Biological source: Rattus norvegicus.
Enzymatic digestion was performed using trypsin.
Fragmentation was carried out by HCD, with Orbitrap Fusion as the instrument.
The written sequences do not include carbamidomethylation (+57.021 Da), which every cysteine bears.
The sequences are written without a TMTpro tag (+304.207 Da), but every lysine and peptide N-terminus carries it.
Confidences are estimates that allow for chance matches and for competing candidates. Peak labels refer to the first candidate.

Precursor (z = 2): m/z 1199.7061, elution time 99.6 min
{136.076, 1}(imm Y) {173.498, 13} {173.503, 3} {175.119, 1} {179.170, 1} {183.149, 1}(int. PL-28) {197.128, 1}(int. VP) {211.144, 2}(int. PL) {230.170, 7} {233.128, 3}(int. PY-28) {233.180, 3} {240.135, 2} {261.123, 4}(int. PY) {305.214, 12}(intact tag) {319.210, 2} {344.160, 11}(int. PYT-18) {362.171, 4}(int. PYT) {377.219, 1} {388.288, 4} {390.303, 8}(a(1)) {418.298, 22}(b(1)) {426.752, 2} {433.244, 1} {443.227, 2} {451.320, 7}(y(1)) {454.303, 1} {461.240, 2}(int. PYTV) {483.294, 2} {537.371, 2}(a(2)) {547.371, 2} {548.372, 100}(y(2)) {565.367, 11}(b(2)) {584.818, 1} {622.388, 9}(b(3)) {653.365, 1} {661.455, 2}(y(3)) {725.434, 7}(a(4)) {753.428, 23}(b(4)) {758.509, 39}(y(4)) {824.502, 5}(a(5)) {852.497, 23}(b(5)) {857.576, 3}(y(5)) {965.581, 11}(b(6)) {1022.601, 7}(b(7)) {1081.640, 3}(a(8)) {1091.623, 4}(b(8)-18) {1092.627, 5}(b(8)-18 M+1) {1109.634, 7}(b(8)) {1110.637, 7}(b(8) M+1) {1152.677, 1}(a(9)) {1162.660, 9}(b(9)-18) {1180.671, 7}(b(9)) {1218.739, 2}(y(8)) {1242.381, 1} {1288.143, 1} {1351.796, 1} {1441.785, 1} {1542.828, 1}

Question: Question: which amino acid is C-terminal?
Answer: K, lysine.

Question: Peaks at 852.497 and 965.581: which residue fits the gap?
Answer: The separation is 113.084, consistent with leucine or isoleucine (L/I) at residue mass 113.084.

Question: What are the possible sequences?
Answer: LFGMVLGSAPYTVPLPK (confident)

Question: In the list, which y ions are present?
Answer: y1, y2, y3, y4, y5 and y8.

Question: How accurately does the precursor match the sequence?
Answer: Theoretical m/z = 1199.7068, thus error = -0.6 ppm.

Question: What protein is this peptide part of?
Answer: MICOS complex subunit Mic60 (Immt, Q3KR86), residues 85 to 101.

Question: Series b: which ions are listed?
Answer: b1, b2, b3, b4, b5, b6, b7, b8 and b9.